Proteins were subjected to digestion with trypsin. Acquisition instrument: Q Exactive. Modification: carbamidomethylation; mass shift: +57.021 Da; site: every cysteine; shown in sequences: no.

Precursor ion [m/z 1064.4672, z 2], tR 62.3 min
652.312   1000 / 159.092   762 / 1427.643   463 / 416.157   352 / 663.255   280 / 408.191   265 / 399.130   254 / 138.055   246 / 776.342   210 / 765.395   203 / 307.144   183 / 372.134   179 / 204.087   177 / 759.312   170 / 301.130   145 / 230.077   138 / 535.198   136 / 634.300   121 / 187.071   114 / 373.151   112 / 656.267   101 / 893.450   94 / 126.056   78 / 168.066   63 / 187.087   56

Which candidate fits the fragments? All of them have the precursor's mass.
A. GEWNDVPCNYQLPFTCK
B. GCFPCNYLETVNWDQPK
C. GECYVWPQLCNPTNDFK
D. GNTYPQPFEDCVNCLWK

Which one? A, GEWNDVPCNYQLPFTCK. b and y ion matches: 8 for A, 0 for B, 1 for C and 0 for D.

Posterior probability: 99%
Marked peaks:
159.092	W immonium
187.071	b2
230.077	internal-ND
301.130	internal-WN
307.144	y2
372.134	internal-PCN
373.151	b3
408.191	y3
416.157	internal-WND
535.198	internal-PCNY
634.300	y5-H2O
652.312	y5
663.255	internal-PCNYQ
765.395	y6
776.342	internal-PCNYQL
893.450	y7
1427.643	y11